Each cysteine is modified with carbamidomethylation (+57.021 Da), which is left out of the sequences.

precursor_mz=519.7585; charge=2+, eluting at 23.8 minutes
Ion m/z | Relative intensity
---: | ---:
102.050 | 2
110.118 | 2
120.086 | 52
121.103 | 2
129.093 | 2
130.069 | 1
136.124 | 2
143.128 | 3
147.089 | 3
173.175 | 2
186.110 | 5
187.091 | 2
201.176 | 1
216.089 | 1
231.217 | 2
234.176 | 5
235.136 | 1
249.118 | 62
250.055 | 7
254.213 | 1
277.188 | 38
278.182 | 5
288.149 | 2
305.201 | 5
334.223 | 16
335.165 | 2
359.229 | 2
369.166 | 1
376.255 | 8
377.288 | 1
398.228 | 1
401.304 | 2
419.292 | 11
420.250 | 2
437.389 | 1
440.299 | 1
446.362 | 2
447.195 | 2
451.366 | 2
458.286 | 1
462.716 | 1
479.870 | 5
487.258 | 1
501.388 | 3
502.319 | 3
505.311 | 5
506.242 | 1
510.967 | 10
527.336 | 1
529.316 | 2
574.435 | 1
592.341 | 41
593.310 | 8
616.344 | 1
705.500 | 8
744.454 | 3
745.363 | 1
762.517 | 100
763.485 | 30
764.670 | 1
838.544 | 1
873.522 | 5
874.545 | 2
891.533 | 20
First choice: FEGISEAASK
Confidence: toss-up, 60%
Lower-ranked matches: something else - toss-up, 40%
Observed mass: 1037.502 Da
Peak annotations:
- y5-H2O, 487.258
- y8-NH3, 745.363

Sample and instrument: Experimental condition: run type: standard. Which fragmentation method? HCD. Material: synthetic peptides.